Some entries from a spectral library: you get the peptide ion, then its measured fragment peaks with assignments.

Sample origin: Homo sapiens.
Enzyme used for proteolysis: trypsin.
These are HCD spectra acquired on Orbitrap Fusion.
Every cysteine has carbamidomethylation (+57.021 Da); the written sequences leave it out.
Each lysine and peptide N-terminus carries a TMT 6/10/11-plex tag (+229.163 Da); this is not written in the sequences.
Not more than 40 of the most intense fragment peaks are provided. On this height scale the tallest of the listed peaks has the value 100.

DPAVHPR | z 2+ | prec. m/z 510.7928
110.071 12 immonium H
112.087 3 immonium R-17
115.086 3
158.092 5 y1-17
173.459 17
175.119 16 y1
212.139 6
230.170 12 whole tag
248.181 5
255.145 20 y2-17
272.171 16 y2
273.212 8
344.193 2
345.197 62 b1
375.211 8 b5(2+)
376.275 2
392.204 4 y3-17
405.224 4 internal-PAVH
409.231 3 y3
417.249 6
417.584 3
457.293 3
478.795 10
480.775 4
485.293 4 a3
489.786 2
501.785 4 precursor-18(2+)
502.281 17 precursor-17(2+)
513.285 9 b3
584.361 7 a4
612.355 26 b4
659.362 6 y6-17
676.389 100 y6
721.420 8 a5
749.414 27 b5
791.412 3
862.455 8
863.454 11
864.461 11
865.463 16
Reliability: 98%

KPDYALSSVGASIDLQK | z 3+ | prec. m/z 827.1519
173.461 30
230.170 31 whole tag
376.275 43 y1
400.257 66 b3(2+)
481.789 11 b4(2+)
503.309 11
504.334 44 y2
517.308 46 b5(2+)
559.854 11
573.850 53 b6(2+)
587.429 25 b1
617.365 42 b7(2+)
617.419 52 y3
642.872 10
646.884 15
647.315 20
651.877 75 b8-18(2+)
660.883 73 b8(2+)
696.422 10
701.410 41 b9-18(2+)
710.417 27 b9(2+)
732.446 81 y4
738.927 85 b10(2+)
774.446 47 b11(2+)
799.510 12 b3
808.956 27 b12-18(2+)
817.963 22 b12(2+)
845.529 26 y5
932.017 22 b14(2+)
932.568 53 y6
1003.600 28 y7
1005.509 17
1033.614 13 b5
1060.621 100 y8
1146.697 14 b6
1159.686 16 y9
1161.664 14
1233.732 12 b7
1246.722 17 y10
1333.754 21 y11
Reliability: 99%

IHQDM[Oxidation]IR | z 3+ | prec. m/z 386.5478
101.071 7 immonium Q
110.071 100 immonium H
158.092 8 y1-17
159.100 4
173.460 20
175.119 35 y1
209.140 7
226.663 47
230.170 57 whole tag
237.135 5
240.660 12 b2(2+)
248.181 15
249.173 15
271.176 6 y2-17
272.194 4
288.203 11 y2
298.661 8
299.151 6
304.689 7 b3(2+)
315.259 36 a1
317.697 5
343.254 77 b1
353.690 8 b4-17(2+)
358.678 7
359.540 23
362.203 15 b4(2+)
363.900 7
371.240 31 y3-64
376.197 4
376.275 4
393.233 7
452.318 11 a2
464.271 9
480.313 38 b2
486.267 35 y4-64
535.307 10
550.266 5 y4
597.299 21
614.326 24 y5-64
634.377 5
Reliability: 98%

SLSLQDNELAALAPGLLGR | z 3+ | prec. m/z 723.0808
149.529 20
149.536 31
149.542 29
149.549 91
149.556 29
149.562 29
149.569 20
173.455 45
175.119 14 y1
230.170 34 whole tag
248.180 16
306.696 13 y6(2+)
376.275 45
476.306 16
489.359 19
517.317 28 b3
550.279 15
558.791 80
589.391 33
612.383 100 y6
615.333 15
630.406 35 b4
640.864 97
683.420 64 y7
697.403 26
736.430 16
758.461 49 b5
796.504 48 y8
818.466 13
867.541 58 y9
873.486 33 b6
876.471 16
882.989 14
938.578 57 y10
987.534 17 b7
1005.053 13
1006.054 16
1051.663 14 y11
1116.573 52 b8
1280.717 17
Reliability: 99%

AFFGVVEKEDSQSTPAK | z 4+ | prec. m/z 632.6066
120.081 5 immonium F
136.076 7
173.457 11
230.170 15 whole tag
272.686 35 y3(2+)
376.276 37 y1
447.313 28 y2
448.276 5 b2
487.308 5 internal-EK
505.318 20
515.340 12
544.366 100 y3
595.344 7 b3
612.349 5
618.403 6
645.414 7 y4
652.366 36 b4
668.906 20 b8(2+)
696.423 7
723.441 5 a5
727.419 6
731.377 5 internal-EKED
732.446 8 y5
733.430 22 b9(2+)
751.435 45 b5
790.940 28 b10(2+)
825.453 5 b11-18(2+)
825.953 7 b11-18(2+) M+1
834.457 14 b11(2+)
850.503 7 b6
856.462 15
884.489 7
898.488 14 b12(2+)
913.486 5
932.996 14 b13-18(2+)
933.498 18 b13-18(2+) M+1
942.002 8 b13(2+)
978.529 5
992.530 5 b14(2+)
993.027 7 b14(2+) M+1
Reliability: 99%